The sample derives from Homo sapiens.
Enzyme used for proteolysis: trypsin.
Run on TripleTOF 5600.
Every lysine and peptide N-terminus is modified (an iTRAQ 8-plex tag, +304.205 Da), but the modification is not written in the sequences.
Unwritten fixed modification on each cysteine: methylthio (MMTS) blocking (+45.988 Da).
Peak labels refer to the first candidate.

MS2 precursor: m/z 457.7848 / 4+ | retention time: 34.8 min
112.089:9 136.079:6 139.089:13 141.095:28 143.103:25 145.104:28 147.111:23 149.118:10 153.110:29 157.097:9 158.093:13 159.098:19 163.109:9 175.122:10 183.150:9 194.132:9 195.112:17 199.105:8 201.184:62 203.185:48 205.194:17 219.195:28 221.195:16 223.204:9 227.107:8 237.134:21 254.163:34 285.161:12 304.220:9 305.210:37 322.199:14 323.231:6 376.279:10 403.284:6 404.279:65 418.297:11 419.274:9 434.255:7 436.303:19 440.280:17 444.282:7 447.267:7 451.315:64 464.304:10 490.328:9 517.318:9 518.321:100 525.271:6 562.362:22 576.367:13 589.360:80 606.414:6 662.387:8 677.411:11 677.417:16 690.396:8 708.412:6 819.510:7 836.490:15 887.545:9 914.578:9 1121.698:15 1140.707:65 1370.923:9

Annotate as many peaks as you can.
y1: 451.32
y3: 677.41
y5: 887.55
y5(2+): 444.28
y7: 1140.71
b1: 404.28
b2: 518.32
b3: 589.36
b8(2+): 576.37
a1: 376.28
a2: 490.33
cleaved tag: 305.21

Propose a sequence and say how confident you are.
VNAVPRPIPEK (confidence 0.99)

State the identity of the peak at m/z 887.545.
The m/z 887.545 peak is y5, meaning the last 5 residues (PIPEK), charge 1+.